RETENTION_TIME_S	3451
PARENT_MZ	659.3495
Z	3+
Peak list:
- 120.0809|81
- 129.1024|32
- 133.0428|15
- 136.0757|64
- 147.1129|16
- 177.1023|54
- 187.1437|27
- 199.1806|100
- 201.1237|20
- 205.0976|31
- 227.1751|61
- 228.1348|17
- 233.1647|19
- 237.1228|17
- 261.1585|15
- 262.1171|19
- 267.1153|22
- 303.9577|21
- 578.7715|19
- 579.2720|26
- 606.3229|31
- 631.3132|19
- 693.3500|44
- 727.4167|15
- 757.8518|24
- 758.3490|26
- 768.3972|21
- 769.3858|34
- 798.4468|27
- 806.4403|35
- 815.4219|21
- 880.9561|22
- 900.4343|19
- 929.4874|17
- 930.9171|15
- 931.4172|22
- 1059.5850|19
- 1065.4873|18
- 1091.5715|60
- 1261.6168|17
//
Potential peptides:
- LNQVIFPVSYN[Deamidated]DKFYK, probability 40%
Annotation: Imm-F = 120.0809, y1-H2O = 129.1024, Imm-Y = 136.0757, y1 = 147.1129, b2 = 228.1348, y10 2+ = 631.3132, y8 = 1065.4873, y10 = 1261.6168

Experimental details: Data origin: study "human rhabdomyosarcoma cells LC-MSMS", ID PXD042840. The sample under study is from Homo sapiens. Sample details: run type: blank. The digestion used trypsin. MS/MS on Q Exactive HF, fragmentation by HCD.